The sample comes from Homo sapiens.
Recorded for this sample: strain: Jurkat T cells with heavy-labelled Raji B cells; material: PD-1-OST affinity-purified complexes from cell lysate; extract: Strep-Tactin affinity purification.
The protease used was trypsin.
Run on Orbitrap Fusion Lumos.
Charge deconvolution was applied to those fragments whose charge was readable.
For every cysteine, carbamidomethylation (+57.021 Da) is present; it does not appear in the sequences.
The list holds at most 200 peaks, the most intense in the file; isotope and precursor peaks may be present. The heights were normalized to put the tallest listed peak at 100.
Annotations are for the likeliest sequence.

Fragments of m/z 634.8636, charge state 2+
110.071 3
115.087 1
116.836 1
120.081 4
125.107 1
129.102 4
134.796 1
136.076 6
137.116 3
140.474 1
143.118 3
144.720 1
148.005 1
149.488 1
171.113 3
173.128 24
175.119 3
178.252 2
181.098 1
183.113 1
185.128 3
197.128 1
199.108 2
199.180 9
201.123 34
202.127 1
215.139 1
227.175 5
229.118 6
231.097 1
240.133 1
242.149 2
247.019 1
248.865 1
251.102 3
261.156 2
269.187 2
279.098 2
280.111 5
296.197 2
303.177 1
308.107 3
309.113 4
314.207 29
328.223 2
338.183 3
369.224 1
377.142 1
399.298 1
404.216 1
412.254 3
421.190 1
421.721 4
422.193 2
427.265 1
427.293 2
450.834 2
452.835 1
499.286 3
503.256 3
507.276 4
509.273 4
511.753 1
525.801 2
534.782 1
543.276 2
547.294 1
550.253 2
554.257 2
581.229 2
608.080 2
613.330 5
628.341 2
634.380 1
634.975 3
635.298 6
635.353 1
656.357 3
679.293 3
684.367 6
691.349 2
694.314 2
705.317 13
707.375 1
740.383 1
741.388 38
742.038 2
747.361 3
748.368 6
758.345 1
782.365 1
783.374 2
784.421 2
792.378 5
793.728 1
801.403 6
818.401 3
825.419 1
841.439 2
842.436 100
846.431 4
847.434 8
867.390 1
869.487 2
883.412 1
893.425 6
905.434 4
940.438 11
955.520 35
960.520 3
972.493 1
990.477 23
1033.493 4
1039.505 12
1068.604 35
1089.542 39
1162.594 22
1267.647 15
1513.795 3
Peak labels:
m/z 185.13: y1 +R[+10.0083]
m/z 242.15: y2 +G
m/z 412.25: y4 +GL
m/z 499.29: y5 +S
m/z 613.33: y6 +N
m/z 684.37: y7 +A
m/z 741.39: y8 +G
m/z 842.44: y9 +T
m/z 421.72: y9²⁺
m/z 955.52: y10 +I
m/z 1068.60: y11 +L
m/z 201.12: b2 +TV
m/z 314.21: b3 +L
m/z 427.29: b4 +I
m/z 525.80: y11-H2O²⁺
m/z 183.11: b2-H2O
m/z 296.20: b3-H2O
m/z 173.13: a2
m/z 399.30: a4
m/z 143.12: internal GL-CO
m/z 171.11: internal GL
m/z 197.13: internal IT-H2O
m/z 199.18: internal LI-CO
m/z 215.14: internal IT
m/z 227.18: internal LI
m/z 328.22: internal LIT
m/z 202.13: b2 M+1
Proposed sequence: TVLITGANSGLGR[+10.0083] [0.99]
Modifications: a heavy SILAC label on R13 | Matched intensity: 51% | Cleavages seen: 10 of 12 | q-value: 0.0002 | Protein match: Retinol dehydrogenase 14 (RDH14, Q9HBH5) | Measured neutral mass: 1267.713 Da | Residues the ladder does not order: T1-V2, G10-L11